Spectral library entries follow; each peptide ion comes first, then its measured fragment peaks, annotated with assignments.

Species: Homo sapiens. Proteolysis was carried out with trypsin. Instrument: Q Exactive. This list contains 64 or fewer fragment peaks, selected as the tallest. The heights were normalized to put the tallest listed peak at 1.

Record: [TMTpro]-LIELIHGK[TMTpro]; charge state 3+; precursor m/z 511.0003
<peaks>
686.495, 1.00
597.448, 0.67
745.519, 0.50
484.365, 0.40
508.339, 0.36 <y2>
886.590, 0.31 <b5>
629.475, 0.29
460.372, 0.25
744.518, 0.25
728.493, 0.23
580.421, 0.22
865.535, 0.21
773.506, 0.21 <b4>
660.423, 0.17 <b3>
572.453, 0.15
786.564, 0.14
645.399, 0.13 <y3>
860.515, 0.13
467.337, 0.10
569.455, 0.07
418.297, 0.06 <b1>
531.382, 0.05 <b2>
</peaks>
Assignment confidence: 99%

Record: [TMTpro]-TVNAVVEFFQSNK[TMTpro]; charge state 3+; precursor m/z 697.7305
<peaks>
652.394, 1.00 <y3>
789.478, 0.97 <b5>
690.411, 0.87 <b4>
1017.590, 0.65 <b7>
451.320, 0.34 <y1>
1252.438, 0.32
565.363, 0.29 <y2>
888.545, 0.29 <b6>
780.453, 0.20 <y4>
958.791, 0.20
619.372, 0.16 <b3>
886.538, 0.16
276.133, 0.15 <int FQ>
843.171, 0.14
764.029, 0.11
634.380, 0.10 <y3-H2O>
305.215, 0.10 <intact tag>
505.331, 0.10 <b2>
705.368, 0.09
402.506, 0.08
427.104, 0.08
459.369, 0.08
614.627, 0.08
388.288, 0.08
368.371, 0.08
</peaks>
Assignment confidence: 99%

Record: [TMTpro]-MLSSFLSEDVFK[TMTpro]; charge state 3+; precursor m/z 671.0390
<peaks>
598.387, 1.00 <y2>
870.468, 0.78 <b5>
451.316, 0.42 <y1>
1251.239, 0.23
983.558, 0.22 <b6>
1236.943, 0.21
723.401, 0.21 <b4>
332.112, 0.20
705.391, 0.20 <b4-H2O>
1254.937, 0.19
1052.579, 0.19 <b7-H2O>
812.484, 0.19 <y4>
868.396, 0.12
758.379, 0.11
697.453, 0.11 <y3>
636.370, 0.10 <b3>
425.245, 0.08
687.379, 0.08
744.639, 0.08
614.490, 0.08
426.502, 0.07
506.119, 0.06
352.710, 0.05
</peaks>
Assignment confidence: 99%

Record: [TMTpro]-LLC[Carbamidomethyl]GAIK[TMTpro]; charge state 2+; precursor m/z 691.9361
<peaks>
1226.741, 1.00
1221.727, 0.80
965.574, 0.52 <y6>
418.297, 0.46 <b1>
451.322, 0.26 <y1>
724.432, 0.24
390.302, 0.18 <a1>
531.380, 0.17 <b2>
852.490, 0.16 <y5>
932.551, 0.15 <b6>
659.439, 0.11
564.402, 0.06 <y2>
459.365, 0.03
</peaks>
Assignment confidence: 98%

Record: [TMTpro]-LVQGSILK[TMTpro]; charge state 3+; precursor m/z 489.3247
<peaks>
451.315, 1.00 <y1>
564.403, 0.97 <y2>
517.365, 0.63 <b2>
418.297, 0.58 <b1>
771.467, 0.44 <b5-H2O>
789.478, 0.39 <b5>
1255.990, 0.26
645.424, 0.22 <b3>
612.852, 0.15
792.105, 0.15
957.683, 0.15
305.212, 0.12 <intact tag>
757.131, 0.10
507.313, 0.10
461.340, 0.09
424.732, 0.08
613.100, 0.07
511.394, 0.07
376.248, 0.07
397.838, 0.07
613.870, 0.06
</peaks>
Assignment confidence: 99%